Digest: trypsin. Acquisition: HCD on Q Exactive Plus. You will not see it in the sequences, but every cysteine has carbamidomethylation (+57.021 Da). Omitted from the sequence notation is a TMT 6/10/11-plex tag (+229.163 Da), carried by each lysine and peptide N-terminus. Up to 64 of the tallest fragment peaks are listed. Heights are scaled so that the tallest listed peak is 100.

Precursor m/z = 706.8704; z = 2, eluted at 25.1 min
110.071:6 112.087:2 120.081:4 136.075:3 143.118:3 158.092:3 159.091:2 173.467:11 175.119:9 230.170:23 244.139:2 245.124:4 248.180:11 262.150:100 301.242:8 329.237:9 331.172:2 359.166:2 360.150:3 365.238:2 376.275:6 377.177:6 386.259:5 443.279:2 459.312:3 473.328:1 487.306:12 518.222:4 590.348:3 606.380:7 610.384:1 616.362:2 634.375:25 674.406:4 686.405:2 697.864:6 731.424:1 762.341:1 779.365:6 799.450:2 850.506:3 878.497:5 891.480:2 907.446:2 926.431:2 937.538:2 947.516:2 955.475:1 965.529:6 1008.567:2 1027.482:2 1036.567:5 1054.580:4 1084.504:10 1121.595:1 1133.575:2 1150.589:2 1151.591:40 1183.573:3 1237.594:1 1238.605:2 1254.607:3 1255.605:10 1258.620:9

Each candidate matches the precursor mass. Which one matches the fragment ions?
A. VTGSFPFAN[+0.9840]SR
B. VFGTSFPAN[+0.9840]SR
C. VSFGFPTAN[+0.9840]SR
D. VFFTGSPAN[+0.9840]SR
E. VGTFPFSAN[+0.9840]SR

VGTFPFSAN[+0.9840]SR (E). Per candidate, the matched b and y ions number 11 for A, 11 for B, 9 for C, 9 for D and 16 for E.

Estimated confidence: very strong
Peak assignments: imm(R-NH3) (112.087), imm(F) (120.081), y1-NH3 (158.092), y1 (175.119), whole tag (230.170), y2-H2O (244.139), y2-NH3 (245.124), y2 (262.150), a1 (301.242), b1 (329.237), y3-H2O (359.166), y3-NH3 (360.150), y3 (377.177), b2 (386.259), a3 (459.312), b3 (487.306), y5-NH3 (518.222), a4 (606.380), b4-H2O (616.362), b4 (634.375), precursor-H2O²⁺ (697.864), b5 (731.424), y7-NH3 (762.341), y7 (779.365), a6 (850.506), b6 (878.497), y8 (926.431), a7 (937.538), b7-H2O (947.516), b7 (965.529), a8 (1008.567), y9 (1027.482), b8 (1036.567), y10 (1084.504), b9-H2O (1133.575), b9 (1151.591)